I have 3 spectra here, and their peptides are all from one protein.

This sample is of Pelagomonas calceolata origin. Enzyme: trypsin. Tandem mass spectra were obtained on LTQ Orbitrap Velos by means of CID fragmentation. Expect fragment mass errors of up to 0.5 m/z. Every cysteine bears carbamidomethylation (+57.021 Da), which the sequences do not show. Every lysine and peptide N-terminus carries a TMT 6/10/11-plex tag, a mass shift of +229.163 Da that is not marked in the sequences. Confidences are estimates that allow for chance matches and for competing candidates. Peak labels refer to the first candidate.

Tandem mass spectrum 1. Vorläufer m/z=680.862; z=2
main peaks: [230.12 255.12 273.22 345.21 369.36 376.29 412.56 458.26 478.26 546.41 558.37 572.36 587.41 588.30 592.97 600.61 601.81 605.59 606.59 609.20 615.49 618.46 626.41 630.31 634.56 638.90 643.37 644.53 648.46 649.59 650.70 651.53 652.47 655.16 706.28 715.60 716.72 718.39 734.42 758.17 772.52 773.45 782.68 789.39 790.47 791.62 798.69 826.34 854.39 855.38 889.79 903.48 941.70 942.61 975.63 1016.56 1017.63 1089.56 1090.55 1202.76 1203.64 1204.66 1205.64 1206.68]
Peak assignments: 718.39 [y6] | 789.39 [y7] | 903.48 [y8] | 1016.56 [y9] | 345.21 [b1] | 458.26 [b2] | 572.36 [b3] | 643.37 [b4] | 790.47 [b5] | 975.63 [b7] | 1089.56 [b8] | 255.12 [y2-NH3] | 626.41 [b4-NH3] | 791.62 [b5 isotope] | 1017.63 [y9 isotope] | 1090.55 [b8 isotope]
Assignment: DLNAFGQNPR - 0.99

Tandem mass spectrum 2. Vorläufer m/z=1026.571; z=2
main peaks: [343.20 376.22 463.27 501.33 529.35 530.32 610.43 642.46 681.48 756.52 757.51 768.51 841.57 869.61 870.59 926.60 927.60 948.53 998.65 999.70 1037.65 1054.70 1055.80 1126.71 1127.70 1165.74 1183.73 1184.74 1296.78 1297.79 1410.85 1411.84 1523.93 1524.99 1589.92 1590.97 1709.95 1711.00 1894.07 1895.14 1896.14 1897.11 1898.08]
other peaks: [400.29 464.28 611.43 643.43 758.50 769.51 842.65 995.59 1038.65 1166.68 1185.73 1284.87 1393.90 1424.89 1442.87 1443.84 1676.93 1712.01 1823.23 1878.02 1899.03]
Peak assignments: 376.22 [y1] | 463.27 [y2] | 610.43 [y3] | 681.48 [y4] | 768.51 [y5] | 926.60 [y7] | 1054.70 [y8] | 1183.73 [y9] | 1296.78 [y10] | 1410.85 [y11] | 1523.93 [y12] | 1709.95 [y14] | 343.20 [b1] | 400.29 [b2] | 529.35 [b3] | 642.46 [b4] | 756.52 [b5] | 998.65 [b7] | 1126.71 [b8] | 1284.87 [b10] | 1442.87 [b12] | 1589.92 [b13] | 1676.93 [b14] | 1037.65 [y8-NH3] | 1165.74 [b9-H2O] | 1424.89 [b12-H2O] | 501.33 [a3] | 841.57 [a6] | 869.61 [y6 or b6] | 464.28 [y2 isotope] | 530.32 [b3 isotope] | 611.43 [y3 isotope] | 643.43 [b4 isotope] | 757.51 [b5 isotope] | 769.51 [y5 isotope] | 927.60 [y7 isotope] | 999.70 [b7 isotope] | 1038.65 [y8-NH3 isotope] | 1055.80 [y8 isotope] | 1127.70 [b8 isotope] | 1184.74 [y9 isotope] | 1297.79 [y10 isotope] | 1411.84 [y11 isotope] | 1443.84 [b12 isotope] | 1524.99 [y12 isotope] | 1590.97 [b13 isotope] | 1711.00 [y14 isotope]
Assignment: IGELNIEQGTSAFSK - 0.99

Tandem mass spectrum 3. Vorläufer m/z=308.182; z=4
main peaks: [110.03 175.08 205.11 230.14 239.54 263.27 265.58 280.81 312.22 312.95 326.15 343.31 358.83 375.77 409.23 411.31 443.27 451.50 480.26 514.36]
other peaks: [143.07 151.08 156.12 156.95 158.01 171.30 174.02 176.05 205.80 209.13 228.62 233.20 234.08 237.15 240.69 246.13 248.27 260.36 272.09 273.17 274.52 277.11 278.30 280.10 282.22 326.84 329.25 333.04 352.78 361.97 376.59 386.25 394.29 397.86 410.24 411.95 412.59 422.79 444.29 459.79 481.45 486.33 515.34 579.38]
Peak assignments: 175.08 [y1] | 312.22 [y2] | 409.23 [y3] | 205.11 [y3++] | 480.26 [y4] | 579.38 [y5] | 358.83 [y6++] | 239.54 [y6+++] | 394.29 [y7++] | 422.79 [y8++] | 329.25 [b1] | 386.25 [b2] | 443.27 [b3] | 514.36 [b4] | 326.15 [b5++] | 375.77 [b6++] | 411.31 [b7++] | 459.79 [b8++] | 110.03 [immonium H] | 410.24 [y3 isotope] | 444.29 [b3 isotope] | 481.45 [y4 isotope] | 515.34 [b4 isotope]
Assignment: VGGAHVAPHR - 0.99

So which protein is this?
Flavin-containing monooxygenase (PECAL_2P16160, A0A8J2SBC1).

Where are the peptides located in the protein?
VGGAHVAPHR (134-143), IGELNIEQGTSAFSK (357-371), DLNAFGQNPR (448-457).

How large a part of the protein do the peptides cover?
The protein has 635 residues and they cover 35 of them (6%).